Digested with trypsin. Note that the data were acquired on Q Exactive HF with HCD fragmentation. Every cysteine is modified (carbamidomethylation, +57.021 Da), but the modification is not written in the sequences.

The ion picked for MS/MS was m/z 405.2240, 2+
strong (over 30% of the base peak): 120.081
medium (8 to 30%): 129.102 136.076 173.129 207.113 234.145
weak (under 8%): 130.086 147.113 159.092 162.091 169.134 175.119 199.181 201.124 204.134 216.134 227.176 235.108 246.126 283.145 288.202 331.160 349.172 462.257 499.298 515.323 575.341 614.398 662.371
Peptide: FSIDISK (high, 90%)
Mods: none
Molecular formula: C37H60N8O12
Mass error: +0.5 ppm
Neutral mass: 808.433 Da
Ion assignments:
mz,ion
147.113,y1
234.145,y2
462.257,y4
575.341,y5
662.371,y6
235.108,b2
129.102,y1-H2O
130.086,y1-NH3
216.134,y2-H2O
207.113,a2
173.129,SI-CO internal
201.124,SI internal
120.081,immonium F